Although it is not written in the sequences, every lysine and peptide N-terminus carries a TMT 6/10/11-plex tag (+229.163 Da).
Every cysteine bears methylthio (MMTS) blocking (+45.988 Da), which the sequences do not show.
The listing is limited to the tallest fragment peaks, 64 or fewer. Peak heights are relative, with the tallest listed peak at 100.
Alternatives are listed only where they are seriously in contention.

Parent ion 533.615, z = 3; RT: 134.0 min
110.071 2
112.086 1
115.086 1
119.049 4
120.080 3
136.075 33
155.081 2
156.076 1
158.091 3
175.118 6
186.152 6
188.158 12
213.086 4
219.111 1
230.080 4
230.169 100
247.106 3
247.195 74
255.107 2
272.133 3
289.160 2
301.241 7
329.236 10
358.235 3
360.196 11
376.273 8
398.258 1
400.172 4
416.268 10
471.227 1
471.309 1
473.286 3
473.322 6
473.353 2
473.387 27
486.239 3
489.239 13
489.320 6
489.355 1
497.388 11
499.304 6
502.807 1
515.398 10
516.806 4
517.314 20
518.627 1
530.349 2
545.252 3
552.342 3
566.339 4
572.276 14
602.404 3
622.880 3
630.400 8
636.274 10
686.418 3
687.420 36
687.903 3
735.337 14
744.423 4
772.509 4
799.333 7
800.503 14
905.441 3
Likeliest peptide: VSTLGLYM[Oxidation]EANR
P(correct): 99%
Other contenders: none
Theoretical neutral mass: 1597.8337 Da; Explained intensity: 61%; Bond coverage: 11 of 11; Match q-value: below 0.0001; Residues whose order the peaks leave open: none
Annotated peaks: y1+ at 175.118, y2+ at 289.160, y3+ at 360.196, y4+ at 489.239, y5+ at 636.274, y6+ at 799.333, y6++ at 400.172, b1+ at 329.236, b2+ at 416.268, b3+ at 517.314, b4+ at 630.400, b5+ at 687.420, b6+ at 800.503, y1-NH3+ at 158.091, y2-NH3+ at 272.133, y4-H2O+ at 471.227, y5-CH4SO+ at 572.276, y6-CH4SO+ at 735.337, y8-CH4SO+ at 905.441, b2-H2O+ at 398.258, b3-H2O+ at 499.304, a1+ at 301.241, a3+ at 489.320, a4+ at 602.404, a6+ at 772.509, imm(R-NH3) at 112.086, imm(Y) at 136.075, tag ion at 230.169

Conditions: Species listed for the study: Mus musculus and Rattus norvegicus. Proteolysis was carried out with trypsin. Spectrometer: Q Exactive HF.